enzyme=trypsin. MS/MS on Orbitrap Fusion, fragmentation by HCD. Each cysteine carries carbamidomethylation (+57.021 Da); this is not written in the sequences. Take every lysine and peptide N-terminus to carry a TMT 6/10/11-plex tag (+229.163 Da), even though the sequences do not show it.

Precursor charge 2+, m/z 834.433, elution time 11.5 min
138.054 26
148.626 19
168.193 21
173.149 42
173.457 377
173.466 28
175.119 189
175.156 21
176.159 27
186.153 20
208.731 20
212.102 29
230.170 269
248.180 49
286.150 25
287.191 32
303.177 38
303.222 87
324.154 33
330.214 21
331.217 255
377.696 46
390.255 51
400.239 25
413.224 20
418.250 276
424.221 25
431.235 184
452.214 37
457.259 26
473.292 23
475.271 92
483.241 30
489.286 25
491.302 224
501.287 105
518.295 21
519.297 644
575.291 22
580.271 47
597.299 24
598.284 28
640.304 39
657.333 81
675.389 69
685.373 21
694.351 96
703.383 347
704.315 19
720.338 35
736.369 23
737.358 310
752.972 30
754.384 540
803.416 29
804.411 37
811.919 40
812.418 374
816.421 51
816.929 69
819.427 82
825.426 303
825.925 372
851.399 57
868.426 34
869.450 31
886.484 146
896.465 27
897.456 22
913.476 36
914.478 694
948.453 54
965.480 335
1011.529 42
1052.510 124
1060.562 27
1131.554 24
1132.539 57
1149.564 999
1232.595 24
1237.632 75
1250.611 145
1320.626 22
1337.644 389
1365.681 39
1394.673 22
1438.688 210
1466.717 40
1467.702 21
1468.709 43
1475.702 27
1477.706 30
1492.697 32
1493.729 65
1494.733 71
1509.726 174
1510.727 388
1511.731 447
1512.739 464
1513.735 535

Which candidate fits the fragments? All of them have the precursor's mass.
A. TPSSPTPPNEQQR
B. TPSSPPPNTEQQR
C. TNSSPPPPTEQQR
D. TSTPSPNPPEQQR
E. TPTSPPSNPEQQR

The answer is D.

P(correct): 0.99
Interpreted peaks:
* 175.12 = y1
* 212.10 = int PN
* 230.17 = cleaved tag
* 286.15 = y2-NH3
* 303.18 = y2
* 303.22 = a1
* 324.15 = int PPE
* 331.22 = b1
* 377.70 = y6++
* 390.26 = a2
* 400.24 = b2-H2O
* 413.22 = y3-H2O
* 418.25 = b2
* 431.24 = y3
* 452.21 = int PPEQ
* 483.24 = y8++
* 491.30 = a3
* 501.29 = b3-H2O
* 519.30 = b3
* 575.29 = y10++
* 580.27 = int PPEQQ
* 640.30 = y5-NH3
* 657.33 = y5
* 675.39 = a5
* 685.37 = b5-H2O
* 703.38 = b5
* 736.37 = y6-H2O
* 737.36 = y6-NH3
* 754.38 = y6
* 825.43 = prec-H2O++
* 825.93 = prec-NH3++
* 851.40 = y7-NH3
* 868.43 = y7
* 886.48 = a7
* 896.47 = b7-H2O
* 897.46 = b7-NH3
* 914.48 = b7
* 948.45 = y8-NH3
* 965.48 = y8
* 1011.53 = b8
* 1052.51 = y9
* 1131.55 = y10-H2O
* 1132.54 = y10-NH3
* 1149.56 = y10
* 1232.60 = y11-H2O
* 1237.63 = b10
* 1250.61 = y11
* 1320.63 = y12-NH3
* 1337.64 = y12
* 1365.68 = b11
* 1493.73 = b12
* 1494.73 = b12 M+1